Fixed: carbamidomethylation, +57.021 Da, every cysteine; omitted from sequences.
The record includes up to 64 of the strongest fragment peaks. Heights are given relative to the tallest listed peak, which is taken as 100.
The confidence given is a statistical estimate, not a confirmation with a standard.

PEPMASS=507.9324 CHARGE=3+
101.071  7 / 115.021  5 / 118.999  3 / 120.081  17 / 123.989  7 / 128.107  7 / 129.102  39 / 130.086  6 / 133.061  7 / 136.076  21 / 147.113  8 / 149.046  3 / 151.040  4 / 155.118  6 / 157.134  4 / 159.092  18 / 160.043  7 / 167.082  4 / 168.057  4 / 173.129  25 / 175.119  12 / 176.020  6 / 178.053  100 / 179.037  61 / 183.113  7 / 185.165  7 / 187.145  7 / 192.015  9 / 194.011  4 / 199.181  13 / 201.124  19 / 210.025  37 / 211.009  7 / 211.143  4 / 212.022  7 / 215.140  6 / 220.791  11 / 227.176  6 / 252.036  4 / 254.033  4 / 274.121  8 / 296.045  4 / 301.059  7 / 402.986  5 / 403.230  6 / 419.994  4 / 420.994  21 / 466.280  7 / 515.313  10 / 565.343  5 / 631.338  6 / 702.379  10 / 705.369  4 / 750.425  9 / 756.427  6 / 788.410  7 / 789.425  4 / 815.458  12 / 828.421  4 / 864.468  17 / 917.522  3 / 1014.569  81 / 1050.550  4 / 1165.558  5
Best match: LSGVDWNGQVYRK (confidence 99%)
Mods: none
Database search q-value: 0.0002
Order not fixed by the main ion series: L1-S2, G3-V4, G8-Q9, Y11-R12
Ion assignments: 101.071 (imm. Q) | 129.102 (y1-H2O) | 130.086 (y1-NH3) | 136.076 (imm. Y) | 147.113 (y1) | 159.092 (imm. W) | 173.129 (a2) | 183.113 (b2-H2O) | 201.124 (b2) | 466.280 (y3) | 565.343 (y4) | 750.425 (y6) | 864.468 (y7) | 1050.550 (y8) | 1165.558 (y9)

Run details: The proteins were cleaved with trypsin. The instrument used was Orbitrap Fusion. The software merged each recognised isotope cluster into one peak at charge 1.